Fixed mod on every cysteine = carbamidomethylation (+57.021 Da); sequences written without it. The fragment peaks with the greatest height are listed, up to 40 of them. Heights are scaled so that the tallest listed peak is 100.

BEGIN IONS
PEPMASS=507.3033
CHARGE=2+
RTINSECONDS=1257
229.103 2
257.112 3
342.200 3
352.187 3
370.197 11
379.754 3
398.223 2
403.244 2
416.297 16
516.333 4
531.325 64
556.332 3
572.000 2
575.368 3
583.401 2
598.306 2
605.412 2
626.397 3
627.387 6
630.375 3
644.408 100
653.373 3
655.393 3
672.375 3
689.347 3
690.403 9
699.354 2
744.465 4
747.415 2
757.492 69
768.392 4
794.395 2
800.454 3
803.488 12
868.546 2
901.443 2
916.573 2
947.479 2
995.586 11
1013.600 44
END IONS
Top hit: [Formyl]-EVLLDIKR
Match confidence: moderate
Peak annotations:
257.112	b2
342.200	a3
352.187	b3-H2O
370.197	b3
416.297	y3
531.325	y4
598.306	b5
626.397	y5-H2O
627.387	y5-NH3
644.408	y5
757.492	y6
1013.600	prec

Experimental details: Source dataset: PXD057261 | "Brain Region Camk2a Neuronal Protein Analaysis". The sample was obtained from Mus musculus. Recorded for this sample: extract: BONCAT-labelled protein enrichment (DBCO beads). Digestion of the proteins employed trypsin. Spectrometer: timsTOF Pro.